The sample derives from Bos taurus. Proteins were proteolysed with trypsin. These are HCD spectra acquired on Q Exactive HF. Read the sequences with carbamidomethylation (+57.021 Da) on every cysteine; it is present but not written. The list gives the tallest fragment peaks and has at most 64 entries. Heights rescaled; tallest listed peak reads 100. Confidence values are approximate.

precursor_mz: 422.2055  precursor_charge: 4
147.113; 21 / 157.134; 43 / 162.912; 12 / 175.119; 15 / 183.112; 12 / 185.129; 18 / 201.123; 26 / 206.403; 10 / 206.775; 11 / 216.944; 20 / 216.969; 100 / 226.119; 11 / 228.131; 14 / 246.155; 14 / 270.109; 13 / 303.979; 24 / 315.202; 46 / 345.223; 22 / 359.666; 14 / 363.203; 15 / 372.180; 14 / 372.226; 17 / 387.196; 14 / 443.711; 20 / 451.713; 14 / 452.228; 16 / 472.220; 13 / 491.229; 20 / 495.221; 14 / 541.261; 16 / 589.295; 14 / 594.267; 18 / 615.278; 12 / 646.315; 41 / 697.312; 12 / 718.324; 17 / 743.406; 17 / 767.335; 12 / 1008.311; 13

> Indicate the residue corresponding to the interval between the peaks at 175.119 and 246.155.
The difference is 71.036, which corresponds to alanine (A), residue mass 71.037.

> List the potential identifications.
1. HPSHSATPAGPGDEVAR - 0.99

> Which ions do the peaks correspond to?
175.119: y1 | 226.119: int. PAG | 246.155: y2 | 270.109: int. PGD | 345.223: y3 | 359.666: b7^2 | 443.711: b9^2 | 472.220: b10^2 | 495.221: int. PAGPGD | 589.295: y5 | 646.315: y6 | 718.324: b7

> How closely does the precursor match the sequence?
We calculate m/z 422.2052, so the error is +0.7 ppm.

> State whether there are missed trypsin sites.
No missed cleavages.